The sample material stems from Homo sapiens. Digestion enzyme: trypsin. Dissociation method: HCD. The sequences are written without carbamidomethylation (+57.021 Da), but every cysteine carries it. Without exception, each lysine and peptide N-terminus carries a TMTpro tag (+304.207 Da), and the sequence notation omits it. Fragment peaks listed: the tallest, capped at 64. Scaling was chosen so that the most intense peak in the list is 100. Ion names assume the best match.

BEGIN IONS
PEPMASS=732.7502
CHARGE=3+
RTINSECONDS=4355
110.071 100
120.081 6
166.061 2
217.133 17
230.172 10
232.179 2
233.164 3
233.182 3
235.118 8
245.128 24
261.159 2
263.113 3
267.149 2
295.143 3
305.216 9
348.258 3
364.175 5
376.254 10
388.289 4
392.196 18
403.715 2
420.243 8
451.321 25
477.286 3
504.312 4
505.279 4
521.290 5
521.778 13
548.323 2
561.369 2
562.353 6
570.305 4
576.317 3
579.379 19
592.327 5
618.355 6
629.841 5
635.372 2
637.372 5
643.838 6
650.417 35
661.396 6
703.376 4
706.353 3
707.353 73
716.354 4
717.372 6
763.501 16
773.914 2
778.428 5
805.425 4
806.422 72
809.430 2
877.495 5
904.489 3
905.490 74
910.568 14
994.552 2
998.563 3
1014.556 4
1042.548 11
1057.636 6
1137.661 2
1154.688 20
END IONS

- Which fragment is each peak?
  451.321 [y1 +K], 579.379 [y2 +Q], 650.417 [y3 +A], 763.501 [y4 +L], 910.568 [y5 +F], 1057.636 [y6 +F], 1154.688 [y7 +P], 420.243 [b1 +D], 521.290 [b2 +T], 592.327 [b3 +A], 707.353 [b4 +D], 806.422 [b5 +V], 905.490 [b6 +V], 1042.548 [b7 +H], 521.778 [b7++], 570.305 [b8++ +P], 643.838 [b9++ +F], 717.372 [b10++ +F], 773.914 [b11++ +L], 809.430 [b12++ +A], 561.369 [y2-H2O], 562.353 [y2-NH3], 1137.661 [y7-NH3], 778.428 [a5], 877.495 [a6], 1014.556 [a7], 217.133 [int. PF-CO], 233.164 [int. FL-CO], 235.118 [int. HP], 245.128 [int. PF], 261.159 [int. FL], 267.149 [int. FF-CO], 295.143 [int. FF], 392.196 [int. PFF], 505.279 [int. PFFL], 576.317 [int. PFFLA], 110.071 [Imm-H], 120.081 [Imm-F], 305.216 [whole tag]

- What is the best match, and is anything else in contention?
  DTADVVHPFFLAQK, 99%